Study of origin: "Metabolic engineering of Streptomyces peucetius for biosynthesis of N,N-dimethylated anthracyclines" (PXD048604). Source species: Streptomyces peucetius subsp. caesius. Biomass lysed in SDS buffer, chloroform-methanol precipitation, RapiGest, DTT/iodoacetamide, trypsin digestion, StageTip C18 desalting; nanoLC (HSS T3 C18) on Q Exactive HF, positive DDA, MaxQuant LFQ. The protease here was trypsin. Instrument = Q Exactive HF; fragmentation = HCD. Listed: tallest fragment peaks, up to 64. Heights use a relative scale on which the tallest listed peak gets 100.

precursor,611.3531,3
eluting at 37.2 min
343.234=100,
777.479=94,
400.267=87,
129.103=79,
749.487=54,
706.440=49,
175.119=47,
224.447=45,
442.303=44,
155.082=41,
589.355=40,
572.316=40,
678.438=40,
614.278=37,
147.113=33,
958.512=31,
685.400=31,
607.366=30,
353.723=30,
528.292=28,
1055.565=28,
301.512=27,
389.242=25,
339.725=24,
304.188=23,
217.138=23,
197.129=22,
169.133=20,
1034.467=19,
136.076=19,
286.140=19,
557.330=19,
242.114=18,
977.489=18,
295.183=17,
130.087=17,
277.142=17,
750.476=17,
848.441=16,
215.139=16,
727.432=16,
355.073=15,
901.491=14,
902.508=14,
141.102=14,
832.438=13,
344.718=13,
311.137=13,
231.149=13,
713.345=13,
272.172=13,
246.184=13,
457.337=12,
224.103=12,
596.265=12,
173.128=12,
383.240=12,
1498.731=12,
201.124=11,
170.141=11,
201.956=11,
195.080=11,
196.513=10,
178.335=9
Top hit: HRLVTVAPGSSGIDVPVK (confidence 99%)
Formula: C81H138N24O24
Error: +3.2 ppm
Bond coverage: 11 of 17
Neutral mass: 1831.037 Da
Stretches of unproven order: H1-T5, G12-I13
Assigned peaks:
m/z 343.234: y3
m/z 777.479: b7
m/z 129.103: y1-H2O
m/z 706.440: b6
m/z 442.303: y4
m/z 155.082: int. PG
m/z 589.355: b5-H2O
m/z 678.438: a6
m/z 147.113: y1
m/z 958.512: y10
m/z 607.366: b5
m/z 353.723: b6^2
m/z 528.292: y11^2
m/z 1055.565: y11
m/z 389.242: b7^2
m/z 304.188: b5^2
m/z 197.129: int. VP
m/z 169.133: int. VP-CO
m/z 286.140: int. GID
m/z 557.330: y5
m/z 242.114: int. PGS
m/z 295.183: b5-H2O^2
m/z 130.087: y1-NH3
m/z 277.142: b2-NH3
m/z 727.432: y7
m/z 901.491: y9
m/z 344.718: b6-H2O^2
m/z 246.184: y2
m/z 224.103: int. PGS-H2O
m/z 173.128: int. VT-CO
m/z 201.124: int. VT